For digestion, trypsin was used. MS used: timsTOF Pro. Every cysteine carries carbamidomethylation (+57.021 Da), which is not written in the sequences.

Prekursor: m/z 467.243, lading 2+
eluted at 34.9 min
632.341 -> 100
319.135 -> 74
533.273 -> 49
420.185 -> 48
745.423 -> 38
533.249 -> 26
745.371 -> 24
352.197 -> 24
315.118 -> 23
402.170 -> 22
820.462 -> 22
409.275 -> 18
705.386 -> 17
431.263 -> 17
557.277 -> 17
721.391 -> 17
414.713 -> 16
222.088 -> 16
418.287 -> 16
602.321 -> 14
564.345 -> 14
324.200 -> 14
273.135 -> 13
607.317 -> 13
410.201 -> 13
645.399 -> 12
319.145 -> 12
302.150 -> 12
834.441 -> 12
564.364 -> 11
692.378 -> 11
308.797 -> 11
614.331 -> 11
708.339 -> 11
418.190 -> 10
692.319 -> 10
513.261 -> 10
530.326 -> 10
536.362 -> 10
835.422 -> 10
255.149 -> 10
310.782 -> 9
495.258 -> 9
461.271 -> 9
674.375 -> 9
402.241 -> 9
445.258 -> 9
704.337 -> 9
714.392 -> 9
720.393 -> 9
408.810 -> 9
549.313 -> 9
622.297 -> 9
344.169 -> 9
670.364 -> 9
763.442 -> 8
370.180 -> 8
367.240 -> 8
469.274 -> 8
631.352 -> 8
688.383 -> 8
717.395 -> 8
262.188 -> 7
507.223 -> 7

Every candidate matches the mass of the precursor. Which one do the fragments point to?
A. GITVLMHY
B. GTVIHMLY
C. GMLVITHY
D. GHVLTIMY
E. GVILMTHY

Option C.

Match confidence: very high, 99%
Fragment assignments:
632.341	y_5
533.273	y_4
420.185	y_3
745.423	y_6
352.197	internal ITH
402.170	y_3-H2O
319.145	y_2
302.150	b_3
614.331	y_5-H2O